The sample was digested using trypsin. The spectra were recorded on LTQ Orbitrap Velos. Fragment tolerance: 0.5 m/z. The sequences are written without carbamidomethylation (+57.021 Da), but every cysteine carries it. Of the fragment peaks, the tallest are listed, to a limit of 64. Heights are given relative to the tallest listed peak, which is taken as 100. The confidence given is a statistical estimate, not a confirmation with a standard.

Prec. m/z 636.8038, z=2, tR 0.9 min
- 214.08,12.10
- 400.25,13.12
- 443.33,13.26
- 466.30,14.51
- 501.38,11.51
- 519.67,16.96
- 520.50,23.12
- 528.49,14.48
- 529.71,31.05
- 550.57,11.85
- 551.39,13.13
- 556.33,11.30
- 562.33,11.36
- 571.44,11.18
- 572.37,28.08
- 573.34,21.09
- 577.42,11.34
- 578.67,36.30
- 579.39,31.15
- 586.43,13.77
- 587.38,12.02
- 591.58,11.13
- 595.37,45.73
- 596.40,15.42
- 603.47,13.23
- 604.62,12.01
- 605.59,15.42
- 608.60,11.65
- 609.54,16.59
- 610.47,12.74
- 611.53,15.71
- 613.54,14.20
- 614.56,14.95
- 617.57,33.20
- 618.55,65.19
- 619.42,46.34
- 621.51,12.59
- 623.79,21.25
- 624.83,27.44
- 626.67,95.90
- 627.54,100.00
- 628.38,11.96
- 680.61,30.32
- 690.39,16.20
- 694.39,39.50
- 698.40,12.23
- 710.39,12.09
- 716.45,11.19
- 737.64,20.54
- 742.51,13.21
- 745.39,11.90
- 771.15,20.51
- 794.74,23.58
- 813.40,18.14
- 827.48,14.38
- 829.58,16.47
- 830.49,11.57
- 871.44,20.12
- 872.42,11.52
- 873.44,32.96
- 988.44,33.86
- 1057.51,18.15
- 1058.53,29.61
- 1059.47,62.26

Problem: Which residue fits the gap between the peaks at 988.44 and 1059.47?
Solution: Delta = 71.03; match: alanine (A) (residue mass 71.04).

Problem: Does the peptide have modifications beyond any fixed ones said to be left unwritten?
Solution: Nope.

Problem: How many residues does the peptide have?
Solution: Peptide length = 11 residues.

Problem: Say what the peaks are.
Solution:
710.39,y6
873.44,y7 +Y
988.44,y8 +D
1059.47,y9 +A
214.08,b2 +VN
400.25,b4 +AD
627.54,parent-H2O²⁺

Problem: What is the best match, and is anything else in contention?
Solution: VNADYVEAYTK (0.99)

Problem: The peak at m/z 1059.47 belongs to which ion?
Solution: m/z 1059.47 is identified as y9, representing the last 9 residues (ADYVEAYTK), charge 1+.